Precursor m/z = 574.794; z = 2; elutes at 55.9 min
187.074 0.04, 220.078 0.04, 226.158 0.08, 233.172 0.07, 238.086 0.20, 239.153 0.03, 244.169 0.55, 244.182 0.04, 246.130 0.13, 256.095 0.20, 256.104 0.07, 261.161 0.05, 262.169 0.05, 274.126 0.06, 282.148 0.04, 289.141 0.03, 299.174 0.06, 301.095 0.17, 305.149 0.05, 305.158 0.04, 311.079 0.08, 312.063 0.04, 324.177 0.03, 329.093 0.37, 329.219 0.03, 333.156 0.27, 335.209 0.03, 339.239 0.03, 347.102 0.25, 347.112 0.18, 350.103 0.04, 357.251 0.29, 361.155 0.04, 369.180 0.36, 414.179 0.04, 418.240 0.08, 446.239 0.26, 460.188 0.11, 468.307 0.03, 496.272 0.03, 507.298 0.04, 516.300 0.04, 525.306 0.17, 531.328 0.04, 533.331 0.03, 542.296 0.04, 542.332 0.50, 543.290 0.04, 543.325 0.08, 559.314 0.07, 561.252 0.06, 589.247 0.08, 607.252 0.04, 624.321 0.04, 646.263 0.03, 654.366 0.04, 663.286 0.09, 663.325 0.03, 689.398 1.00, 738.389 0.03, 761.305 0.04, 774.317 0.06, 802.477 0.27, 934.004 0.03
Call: [Formyl]-ASC[Carbamidomethyl]LFGQIPK
Confidence in the match: fairly confident
Alternative assignments: AS[Formyl]C[Carbamidomethyl]LFGQIPK (doubtful)
Formula: C51H81N13O15S
Monoisotopic mass: 1147.5696 Da
Backbone bonds with an ion: 6 of 9
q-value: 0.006
Order not shown by the fragments: A1-S2, G6-Q7, P9-K10
Ions assigned (top candidate):
187.074 b2
244.169 y2
261.161 LF internal
299.174 GQI internal
329.093 b3-H2O
333.156 FGQ internal
339.239 y3-H2O
347.102 b3
357.251 y3
361.155 SC[Carbamidomethyl]L internal
446.239 LFGQ internal
460.188 b4
525.306 y5-NH3
542.332 y5
589.247 b5-H2O
607.252 b5
646.263 b6-H2O
689.398 y6
774.317 b7-H2O
802.477 y7

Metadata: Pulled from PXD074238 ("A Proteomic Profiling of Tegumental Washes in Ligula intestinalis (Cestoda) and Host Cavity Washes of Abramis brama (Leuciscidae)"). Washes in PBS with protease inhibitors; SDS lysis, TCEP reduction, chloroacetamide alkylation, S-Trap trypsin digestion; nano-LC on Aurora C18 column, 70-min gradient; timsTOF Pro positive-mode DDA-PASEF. Proteins were subjected to digestion with trypsin. Data acquired on timsTOF Pro.